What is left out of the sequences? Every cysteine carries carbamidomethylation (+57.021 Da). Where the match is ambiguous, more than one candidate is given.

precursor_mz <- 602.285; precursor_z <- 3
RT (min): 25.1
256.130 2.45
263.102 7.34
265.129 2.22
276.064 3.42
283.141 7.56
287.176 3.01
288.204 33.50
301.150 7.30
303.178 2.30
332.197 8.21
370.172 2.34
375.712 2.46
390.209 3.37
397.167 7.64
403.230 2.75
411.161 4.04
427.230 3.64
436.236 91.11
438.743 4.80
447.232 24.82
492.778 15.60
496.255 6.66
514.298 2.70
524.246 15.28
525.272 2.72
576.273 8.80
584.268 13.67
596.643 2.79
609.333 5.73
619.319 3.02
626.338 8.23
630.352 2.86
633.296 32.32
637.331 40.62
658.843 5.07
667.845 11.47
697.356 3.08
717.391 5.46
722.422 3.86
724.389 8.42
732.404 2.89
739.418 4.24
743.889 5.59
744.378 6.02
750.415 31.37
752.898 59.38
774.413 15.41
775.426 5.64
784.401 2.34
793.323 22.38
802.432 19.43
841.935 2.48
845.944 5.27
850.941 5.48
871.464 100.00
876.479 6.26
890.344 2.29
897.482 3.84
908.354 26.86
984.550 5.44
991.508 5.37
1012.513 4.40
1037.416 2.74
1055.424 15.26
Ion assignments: 303.178 = y2 +QR | 390.209 = y3 +S | 447.232 = y4 +G | 576.273 = y5 +E | 633.296 = y6 +G | 793.323 = y7 +C | 397.167 = y7^2 | 908.354 = y8 +D | 1055.424 = y9 +F | 411.161 = b4 | 524.246 = b5 +L | 637.331 = b6 +L | 750.415 = b7 +L | 375.712 = b7^2 | 897.482 = b8 +F | 1012.513 = b9 +D | 890.344 = y8-H2O | 1037.416 = y9-H2O | 619.319 = b6-H2O | 732.404 = b7-H2O | 496.255 = a5 | 609.333 = a6 | 722.422 = a7
Peptide call: AHSDLLLFDCGEGSQR (prob. 0.90)
PTMs: only the fixed ones
Chemical formula: C75H117N23O27S
Bonds covered: 11 of 15
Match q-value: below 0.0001
Observed mass: 1803.833 Da
Probable co-eluting peptide: NSVGLETLDHLTHNVR/3 at m/z 602.31, with 301.150 = b3 | 626.338 = y5 | 739.418 = y6 | 876.479 = y7 | 991.508 = y8

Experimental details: The sample under study is from Myxococcus xanthus DK 1622. Recorded for this sample: strain: DK1622 background; material: cells. Protease for the digest: trypsin. Run on Orbitrap Exploris 480, fragmented with HCD.